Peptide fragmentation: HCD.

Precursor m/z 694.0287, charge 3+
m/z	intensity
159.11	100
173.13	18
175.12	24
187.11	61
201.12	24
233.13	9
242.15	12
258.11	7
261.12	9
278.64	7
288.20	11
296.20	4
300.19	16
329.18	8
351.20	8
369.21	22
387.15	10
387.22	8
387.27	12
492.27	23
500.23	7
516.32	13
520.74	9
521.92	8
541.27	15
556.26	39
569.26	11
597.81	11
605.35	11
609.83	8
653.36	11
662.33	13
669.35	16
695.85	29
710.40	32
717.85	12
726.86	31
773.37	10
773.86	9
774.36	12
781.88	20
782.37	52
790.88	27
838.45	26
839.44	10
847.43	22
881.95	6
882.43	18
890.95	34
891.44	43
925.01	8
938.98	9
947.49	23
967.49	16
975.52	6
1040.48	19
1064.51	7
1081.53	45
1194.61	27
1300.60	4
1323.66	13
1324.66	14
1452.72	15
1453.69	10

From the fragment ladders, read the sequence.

At charge 3+, a precursor m/z of 694.0287 gives a neutral mass of 2079.064 Da.

Stepping through the y ions from the C-terminus, beginning from water plus a proton (19.018):
y1 175.12: +156.10 = R
y2 288.20: +113.08 = L/I
y3 387.27: +99.07 = V
y4 516.32: +129.05 = E
y6 710.40: +194.08 = a gap that may be G + H (this step gives no order)
y7 838.45: +128.05 = Q
y8 967.49: +129.04 = E
y9 1081.53: +114.04 = N
y10 1194.61: +113.08 = L/I
y11 1323.66: +129.05 = E
y12 1452.72: +129.06 = E
How far from the last y ion to MH+? 627.35 = a gap that this step does not resolve

b series from the N-terminal end, starting value H+ (1.007):
b2 187.11: +186.10 = a gap that may be S + V (this step gives no order)
b3 300.19: +113.08 = L/I
b4 387.22: +87.03 = S

From b 387.22, y 1452.72 and the neutral mass: 241.14 = a gap that may be L/I + Q (this step gives no order)

Result: (186.10 Da)LS(241.14 Da)EELNEQ(194.08 Da)EVLR, incomplete where a mass is shown. L is written for L/I.

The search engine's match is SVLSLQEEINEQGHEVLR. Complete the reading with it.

SV weighs 186.100, for the gap of 186.10.
LQ weighs 241.143, for the gap of 241.14.
GH weighs 194.080, for the gap of 194.08.
Its calculated mass is 2079.060 Da, and the precursor gives 2079.064.

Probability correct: 99%
Identified fragments: a2 159.11 | internal-LS-CO 173.13 | y1 175.12 | b2 187.11 | internal-LS 201.12 | internal-LQ 242.15 | internal-QE 258.11 | y2 288.20 | b3 300.19 | internal-SLQ 329.18 | b4-H2O 369.21 | internal-QEE 387.15 | b4 387.22 | y3 387.27 | internal-LQEE 500.23 | y4 516.32 | y9 2+ 541.27 | y10 2+ 597.81 | y6 710.40 | y12-H2O 2+ 717.85 | y12 2+ 726.86 | b14-NH3 2+ 774.36 | y13-H2O 2+ 781.88 | y13-NH3 2+ 782.37 | y13 2+ 790.88 | y7 838.45 | y14 2+ 847.43 | y15-H2O 2+ 881.95 | y15-NH3 2+ 882.43 | y15 2+ 890.95 | y15 2+ isotope 891.44 | y16-NH3 2+ 938.98 | y16 2+ 947.49 | y8 967.49 | y9-NH3 1064.51 | y9 1081.53 | y10 1194.61 | y11 1323.66 | y11 isotope 1324.66 | y12 1452.72